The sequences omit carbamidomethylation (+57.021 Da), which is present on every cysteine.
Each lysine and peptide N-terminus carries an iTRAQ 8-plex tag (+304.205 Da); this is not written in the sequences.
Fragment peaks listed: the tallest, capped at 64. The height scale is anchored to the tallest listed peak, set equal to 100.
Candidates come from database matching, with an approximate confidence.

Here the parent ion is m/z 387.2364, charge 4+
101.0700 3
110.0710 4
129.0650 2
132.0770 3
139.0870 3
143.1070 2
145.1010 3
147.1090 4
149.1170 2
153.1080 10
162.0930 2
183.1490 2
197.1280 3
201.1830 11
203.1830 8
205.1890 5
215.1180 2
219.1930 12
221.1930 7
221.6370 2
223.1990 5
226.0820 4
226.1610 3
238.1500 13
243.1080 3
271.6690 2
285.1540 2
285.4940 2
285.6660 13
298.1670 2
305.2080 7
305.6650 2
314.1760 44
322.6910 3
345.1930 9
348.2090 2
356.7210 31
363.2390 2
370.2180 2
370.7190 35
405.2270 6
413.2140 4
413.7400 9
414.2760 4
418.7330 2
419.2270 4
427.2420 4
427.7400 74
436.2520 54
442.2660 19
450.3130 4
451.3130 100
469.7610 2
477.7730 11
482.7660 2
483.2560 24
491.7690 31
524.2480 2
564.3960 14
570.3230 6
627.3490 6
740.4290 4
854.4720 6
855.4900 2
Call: HQGINQLK (99%)
Mods: only the fixed ones; Formula: C54[13C]14H116N20[15N]2O18; Intensity explained: 61%; Cleavages seen: 7 of 7; Protein match: Ribosomal protein L15 (PHATR_25714, B5Y502); Measured neutral mass: 1544.916 Da; Order taken from the database: none
Assignments: 451.31 = y1 | 427.74 = b5^2 | 314.18 = b3^2 | 370.72 = b4^2 | 491.77 = b6^2 | 483.26 = b6-NH3^2 | 442.27 = b1 | 564.40 = y2 | 285.67 = b2^2 | 305.21 = tag ion | 854.47 = b5 | 570.32 = b2 | 627.35 = b3 | 110.07 = H immonium | 419.23 = b5-NH3^2 | 414.28 = a1 | 740.43 = b4 | 101.07 = Q immonium | 226.16 = y1^2 | 243.11 = NQ internal | 482.77 = b6-H2O^2 | 221.64 = b1^2 | 305.67 = b3-NH3^2 | 418.73 = b5-H2O^2 | 285.15 = GIN internal

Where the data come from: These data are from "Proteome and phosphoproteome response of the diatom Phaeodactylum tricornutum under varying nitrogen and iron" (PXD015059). Organism of origin: Phaeodactylum tricornutum. Conditions of this sample: material: cells. Proteins were cut into peptides with trypsin. Data acquired on LTQ Orbitrap Velos.